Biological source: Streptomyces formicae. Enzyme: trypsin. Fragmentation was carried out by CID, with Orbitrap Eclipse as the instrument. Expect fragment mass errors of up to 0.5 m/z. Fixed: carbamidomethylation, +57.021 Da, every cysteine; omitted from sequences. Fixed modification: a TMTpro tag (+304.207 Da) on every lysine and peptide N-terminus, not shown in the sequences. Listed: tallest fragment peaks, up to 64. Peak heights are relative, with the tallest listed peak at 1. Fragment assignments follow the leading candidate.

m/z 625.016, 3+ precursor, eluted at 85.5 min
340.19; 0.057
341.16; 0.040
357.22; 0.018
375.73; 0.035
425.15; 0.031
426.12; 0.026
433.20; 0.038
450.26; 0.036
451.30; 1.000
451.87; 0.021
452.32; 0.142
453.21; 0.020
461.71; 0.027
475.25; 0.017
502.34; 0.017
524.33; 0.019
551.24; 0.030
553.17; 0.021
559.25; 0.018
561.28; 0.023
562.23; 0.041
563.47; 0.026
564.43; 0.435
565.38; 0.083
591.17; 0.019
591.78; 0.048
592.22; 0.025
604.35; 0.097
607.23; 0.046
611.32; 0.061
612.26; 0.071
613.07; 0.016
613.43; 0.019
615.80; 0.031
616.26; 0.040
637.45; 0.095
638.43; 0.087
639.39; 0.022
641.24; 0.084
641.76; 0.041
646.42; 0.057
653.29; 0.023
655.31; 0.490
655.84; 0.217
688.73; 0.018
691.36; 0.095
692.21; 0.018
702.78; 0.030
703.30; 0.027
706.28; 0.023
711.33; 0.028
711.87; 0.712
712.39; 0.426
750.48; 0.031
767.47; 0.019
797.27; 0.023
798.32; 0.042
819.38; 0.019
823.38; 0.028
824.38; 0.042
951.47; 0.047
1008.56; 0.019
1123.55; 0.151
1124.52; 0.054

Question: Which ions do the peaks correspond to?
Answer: 375.73 is y3^2+ | 451.30 is y1 | 461.71 is y5^2+ | 562.23 is b8^2+ | 564.43 is y2 | 565.38 is y2 M+1 | 591.78 is y7^2+ | 604.35 is b3 | 655.31 is b9^2+ | 691.36 is b4 | 692.21 is b4 M+1 | 711.87 is b10^2+ | 750.48 is y3 | 951.47 is b6 | 1008.56 is b7 | 1123.55 is b8 | 1124.52 is b8 M+1

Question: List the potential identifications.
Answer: GLESPYGDWLK (very high)